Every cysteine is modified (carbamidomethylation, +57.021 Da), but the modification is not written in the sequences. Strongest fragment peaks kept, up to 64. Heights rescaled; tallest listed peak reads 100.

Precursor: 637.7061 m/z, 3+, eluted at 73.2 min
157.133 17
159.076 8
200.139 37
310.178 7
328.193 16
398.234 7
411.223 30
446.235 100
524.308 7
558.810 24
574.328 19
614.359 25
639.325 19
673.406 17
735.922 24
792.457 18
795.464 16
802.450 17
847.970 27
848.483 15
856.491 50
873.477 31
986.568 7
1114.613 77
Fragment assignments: y4 = 446.24; y5 +K = 574.33; y6 +V = 673.41; y7 +E = 802.45; y8 +A = 873.48; y9 +L = 986.57; y10 +Q = 1114.61; y11 2+ +I = 614.36; y13 2+ +DK = 735.92; y14 2+ +I = 792.46; y15 2+ +Q = 856.49; b2 +AK = 200.14; b3 +Q = 328.19; y15-NH3 2+ = 847.97
Proposed peptide: AKQIDKIQLAEVKPSSR [0.99]
Mods: none
Formula: C83H147N25O26
Calculated mass: 1910.0949 Da
Error: +0.8 ppm
Intensity explained: 76%
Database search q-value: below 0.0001
From protein: Probable ATP-binding protein YbiT (ybiT, Q88IR3)
Species: Pseudomonas putida
Order not fixed by the main ion series: A1-K2, D5-K6, P14-R17

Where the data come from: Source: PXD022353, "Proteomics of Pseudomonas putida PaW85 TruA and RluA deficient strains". The material is from Pseudomonas putida KT2440. The sample: strain: PaW85 (KT2440 isogenic); material: whole cells; genotype: truA deletion; medium: M9 glucose + casamino acids; time: mid-log phase. Enzyme used for proteolysis: trypsin. Which instrument? LTQ Orbitrap XL.